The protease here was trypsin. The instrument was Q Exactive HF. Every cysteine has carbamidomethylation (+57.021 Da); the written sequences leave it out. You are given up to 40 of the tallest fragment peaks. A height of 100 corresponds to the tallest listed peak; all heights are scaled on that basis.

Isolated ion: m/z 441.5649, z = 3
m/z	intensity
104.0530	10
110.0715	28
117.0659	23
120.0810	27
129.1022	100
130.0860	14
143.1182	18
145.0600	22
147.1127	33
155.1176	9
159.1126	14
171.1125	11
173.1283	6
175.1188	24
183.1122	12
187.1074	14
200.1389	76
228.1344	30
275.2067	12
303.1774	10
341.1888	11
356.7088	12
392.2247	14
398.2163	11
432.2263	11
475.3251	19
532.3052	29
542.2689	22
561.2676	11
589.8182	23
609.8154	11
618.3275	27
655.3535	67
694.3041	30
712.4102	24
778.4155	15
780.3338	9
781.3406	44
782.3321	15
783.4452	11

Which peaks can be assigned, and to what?
117.0659 -> a2 | 120.0810 -> F immonium | 129.1022 -> y1-H2O | 130.0860 -> y1-NH3 | 145.0600 -> b2 | 147.1127 -> y1 | 275.2067 -> y2 | 475.3251 -> y4 | 532.3052 -> y9++ | 589.8182 -> y10++ | 609.8154 -> y11-NH3++ | 618.3275 -> y11++

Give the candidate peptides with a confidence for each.
SGDGRNNFSIKK
Assignment confidence: 99%